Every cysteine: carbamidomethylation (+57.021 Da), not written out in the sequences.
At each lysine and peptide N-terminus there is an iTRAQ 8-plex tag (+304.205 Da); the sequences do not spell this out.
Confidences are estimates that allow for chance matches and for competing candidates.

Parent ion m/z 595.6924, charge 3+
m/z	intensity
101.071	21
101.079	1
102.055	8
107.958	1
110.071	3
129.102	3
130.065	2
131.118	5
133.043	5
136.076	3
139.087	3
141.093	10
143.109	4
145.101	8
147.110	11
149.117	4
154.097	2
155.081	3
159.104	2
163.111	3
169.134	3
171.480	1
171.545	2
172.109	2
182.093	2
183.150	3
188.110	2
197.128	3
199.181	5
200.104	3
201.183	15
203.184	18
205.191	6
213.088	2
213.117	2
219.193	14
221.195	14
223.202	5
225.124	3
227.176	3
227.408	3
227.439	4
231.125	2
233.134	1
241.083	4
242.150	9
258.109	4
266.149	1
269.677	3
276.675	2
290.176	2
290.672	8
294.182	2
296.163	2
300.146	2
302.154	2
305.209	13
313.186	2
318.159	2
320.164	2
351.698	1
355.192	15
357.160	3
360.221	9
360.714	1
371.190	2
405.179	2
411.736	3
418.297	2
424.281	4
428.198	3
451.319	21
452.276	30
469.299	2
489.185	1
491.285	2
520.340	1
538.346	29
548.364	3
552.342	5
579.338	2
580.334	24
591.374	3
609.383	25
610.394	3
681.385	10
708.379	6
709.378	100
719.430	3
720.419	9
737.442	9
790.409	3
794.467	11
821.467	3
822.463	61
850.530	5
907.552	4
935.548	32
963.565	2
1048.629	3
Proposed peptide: FQELLLQASK
How sure: 0.99
Lower-ranked matches: none
Mods: only the fixed ones | Mass error: -5.8 ppm | Share of listed intensity explained: 65% | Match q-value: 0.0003 | From protein: PIH1 domain-containing protein 1 (PIH1D1, A0A452G3V9) | Precursor neutral mass: 1784.055 Da | Stretches of unproven order: none
Labelled peaks: b3 = 709.378; b4 = 822.463; b5 = 935.548; b1 = 452.276; y2 = 538.346; y3 = 609.383; b2 = 580.334; imm(Q) = 101.071; y1 = 451.319; whole tag = 305.209; a4 = 794.467; a3 = 681.385; y4-NH3 = 720.419; y4-H2O^2+ = 360.221; internal LQ = 242.150; y4 = 737.442; imm(E) = 102.055; internal LL-CO = 199.181; a2 = 552.342; y5 = 850.530; a1 = 424.281; internal QE = 258.109; a5 = 907.552; b6 = 1048.629; internal QA = 200.104; y4-H2O = 719.430; internal LL = 227.176; y2^2+ = 269.677; y3-H2O = 591.374; internal ELLL = 469.299; internal QA-CO = 172.109; internal QEL = 371.190; internal LQA = 313.186; y2-H2O = 520.340; y4-NH3^2+ = 360.714

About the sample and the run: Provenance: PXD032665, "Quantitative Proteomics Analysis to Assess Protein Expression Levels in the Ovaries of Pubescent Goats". Biological source: Capra hircus. Recorded for this sample: strain: Anhui white goat; material: ovary; itraq mix: prepubertal and pubertal ovaries. Digestion: trypsin. Recorded on Q Exactive HF.